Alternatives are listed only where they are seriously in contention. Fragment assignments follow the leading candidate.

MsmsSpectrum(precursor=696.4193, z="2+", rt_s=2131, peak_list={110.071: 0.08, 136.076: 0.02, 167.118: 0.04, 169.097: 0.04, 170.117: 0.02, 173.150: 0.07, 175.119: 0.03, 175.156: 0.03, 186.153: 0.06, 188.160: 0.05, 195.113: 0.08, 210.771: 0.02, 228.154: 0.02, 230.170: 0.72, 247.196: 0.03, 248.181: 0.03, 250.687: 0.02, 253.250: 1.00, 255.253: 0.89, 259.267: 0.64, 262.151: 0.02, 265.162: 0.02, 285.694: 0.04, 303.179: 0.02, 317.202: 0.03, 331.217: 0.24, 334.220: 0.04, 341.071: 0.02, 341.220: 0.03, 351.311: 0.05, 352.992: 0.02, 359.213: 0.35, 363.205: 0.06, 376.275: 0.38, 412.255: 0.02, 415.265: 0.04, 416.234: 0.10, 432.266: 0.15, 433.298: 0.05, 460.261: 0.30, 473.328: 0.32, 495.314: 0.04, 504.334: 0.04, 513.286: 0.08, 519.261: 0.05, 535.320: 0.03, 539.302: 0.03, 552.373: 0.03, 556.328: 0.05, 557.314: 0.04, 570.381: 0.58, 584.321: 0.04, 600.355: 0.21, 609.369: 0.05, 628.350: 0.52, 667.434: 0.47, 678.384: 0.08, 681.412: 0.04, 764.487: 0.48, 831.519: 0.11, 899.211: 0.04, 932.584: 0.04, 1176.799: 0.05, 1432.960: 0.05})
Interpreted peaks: 167.118: internal-PP-CO; 169.097: internal-PA; 195.113: internal-PP; 230.170: whole tag; 331.217: a1; 334.220: y4²⁺; 359.213: b1; 363.205: internal-PAPP; 376.275: y1; 432.266: a2; 460.261: b2; 473.328: y2; 539.302: b3-H2O; 552.373: y3-H2O; 557.314: b3; 570.381: y3; 600.355: a4; 628.350: b4; 667.434: y4; 764.487: y5; 932.584: y7
Possible peptides:
1) [TMT6plex]-ETPAPPPPK[TMT6plex] - 0.99
PTMs: a TMT 6/10/11-plex tag on the N-terminus and a TMT 6/10/11-plex tag on K9
Formula: C59[13C]8H108N12[15N]2O17
Monoisotopic mass: 1390.8226 Da
Mass error: +1.0 ppm
Matched intensity: 55%
Cleavages seen: 8 of 8
From protein: Acetyltransferase component of pyruvate dehydrogenase complex (KIW84_045811, A0A9D5AXP6)
Protein positions: 220-228
Measured neutral mass: 1390.824 Da
Order not shown by the fragments: none

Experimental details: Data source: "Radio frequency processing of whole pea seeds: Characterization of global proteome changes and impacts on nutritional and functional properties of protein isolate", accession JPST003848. Organism of origin: Lathyrus oleraceus subsp. oleraceus. Sample conditions: material: seed protein isolate. Digestion protease: trypsin. Run on Q Exactive.